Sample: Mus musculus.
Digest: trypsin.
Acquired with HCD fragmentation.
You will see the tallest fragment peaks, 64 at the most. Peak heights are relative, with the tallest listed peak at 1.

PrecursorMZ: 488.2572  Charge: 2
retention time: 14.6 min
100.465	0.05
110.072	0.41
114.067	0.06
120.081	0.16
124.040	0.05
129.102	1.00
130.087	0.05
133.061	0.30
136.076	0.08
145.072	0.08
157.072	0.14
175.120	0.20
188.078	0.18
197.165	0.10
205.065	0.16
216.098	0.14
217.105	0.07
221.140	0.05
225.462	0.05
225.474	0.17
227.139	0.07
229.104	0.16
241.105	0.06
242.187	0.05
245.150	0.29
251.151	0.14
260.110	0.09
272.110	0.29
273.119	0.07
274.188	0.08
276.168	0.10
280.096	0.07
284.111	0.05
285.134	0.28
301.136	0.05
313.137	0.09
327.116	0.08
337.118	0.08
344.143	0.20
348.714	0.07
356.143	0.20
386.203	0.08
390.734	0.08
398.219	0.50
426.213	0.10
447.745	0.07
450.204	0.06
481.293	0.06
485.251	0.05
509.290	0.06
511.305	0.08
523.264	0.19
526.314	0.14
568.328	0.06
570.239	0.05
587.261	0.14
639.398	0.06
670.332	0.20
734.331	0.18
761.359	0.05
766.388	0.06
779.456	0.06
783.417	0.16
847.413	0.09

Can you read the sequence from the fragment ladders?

Precursor m/z 488.2572 at 2+ works out to 974.500 Da neutral mass.

Stepping through the y ions from the C-terminus, beginning from water plus a proton (19.018):
y1 133.061: +114.043 = N
y2 280.096: +147.035 = M(+15.99)
y3 337.118: +57.022 = G
y4 450.204: +113.086 = L/I
y5 587.261: +137.057 = H
y6 734.331: +147.070 = F
y7 847.413: +113.082 = L/I
Interval from the last y ion to the full peptide (MH+): 128.09 = K

Here is the b series, read from the N-terminus and starting from a proton (1.007):
b2 242.187: +241.180 = possibly K + L/I
b4 526.314: +284.127 = possibly F + H
b5 639.398: +113.084 = L/I
Going from the last b ion to the whole peptide (MH+ minus water): 318.10 = an open gap

Match = KLFHLGM[+15.9949]N, mass (calc.) = 974.501 Da. Telling L from I takes more than these masses.

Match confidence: 99%
Ion assignments: int(LFH) (398.219) | Imm-H (110.072) | y1 (133.061) | y6-CH4SO (670.332) | y5-CH4SO (523.264) | y6 (734.331) | Imm-F (120.081) | y7-CH4SO (783.417) | b4 (526.314) | y2-CH4SO (216.098) | y5 (587.261) | y7 (847.413) | y3 (337.118) | int(LFHL) (511.305) | y4-CH4SO (386.203) | y3-CH4SO (273.119) | y2 (280.096) | b6^2+ (348.714) | y4 (450.204) | b4-NH3 (509.290) | b5 (639.398) | b7-CH4SO (779.456) | b2 (242.187) | y5-NH3 (570.239)